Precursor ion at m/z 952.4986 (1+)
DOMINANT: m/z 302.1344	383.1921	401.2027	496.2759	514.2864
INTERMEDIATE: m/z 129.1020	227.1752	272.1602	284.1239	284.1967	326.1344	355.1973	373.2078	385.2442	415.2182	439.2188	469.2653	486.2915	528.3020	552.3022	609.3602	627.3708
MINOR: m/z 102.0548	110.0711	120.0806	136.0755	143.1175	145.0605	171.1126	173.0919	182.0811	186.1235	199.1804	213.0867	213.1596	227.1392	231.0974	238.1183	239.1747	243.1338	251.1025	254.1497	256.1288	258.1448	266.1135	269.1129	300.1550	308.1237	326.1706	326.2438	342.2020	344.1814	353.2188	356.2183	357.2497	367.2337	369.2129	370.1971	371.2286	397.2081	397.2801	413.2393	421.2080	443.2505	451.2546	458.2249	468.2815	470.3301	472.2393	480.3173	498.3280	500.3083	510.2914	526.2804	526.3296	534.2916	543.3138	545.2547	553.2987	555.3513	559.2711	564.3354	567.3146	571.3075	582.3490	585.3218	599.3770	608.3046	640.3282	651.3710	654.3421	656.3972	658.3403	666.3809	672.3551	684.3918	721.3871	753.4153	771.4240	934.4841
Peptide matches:
  ETAVLLGSY, probability 0.99
Calculated monoisotopic mass: 951.4913 Da; Error: +0.0 ppm; Backbone bonds with an ion: 7 of 8; Species: Homo sapiens
Interpreted peaks:
182.0811  y1
269.1129  y2
326.1344  y3
439.2188  y4
552.3022  y5
651.3710  y6
231.0974  b2
302.1344  b3
401.2027  b4
514.2864  b5
627.3708  b6
684.3918  b7
771.4240  b8
251.1025  y2-H2O
308.1237  y3-H2O
421.2080  y4-H2O
534.2916  y5-H2O
383.1921  b4-H2O
496.2759  b5-H2O
609.3602  b6-H2O
666.3809  b7-H2O
753.4153  b8-H2O
102.0548  a1
373.2078  a4
486.2915  a5
599.3770  a6
656.3972  a7
934.4841  parent-H2O
143.1175  AV-CO internal
145.0605  GS internal
171.1126  AV internal
173.0919  TA internal
199.1804  LL-CO internal
213.1596  VL internal
227.1752  LL internal
254.1497  TAV-H2O internal
258.1448  LGS internal
272.1602  TAV internal
284.1967  AVL internal
326.2438  VLL internal
371.2286  LLGS internal
385.2442  TAVL internal
397.2801  AVLL internal
136.0755  Y immonium

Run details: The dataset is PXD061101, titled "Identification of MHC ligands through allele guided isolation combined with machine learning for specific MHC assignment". The origin of the sample is Homo sapiens. Sample details: strain: LP-1; material: cell line MHC class I immunopeptides; extract: sequential acetonitrile elution (mix). Sample preparation did not include digestion with a protease. Spectra were recorded on Q Exactive using HCD fragmentation.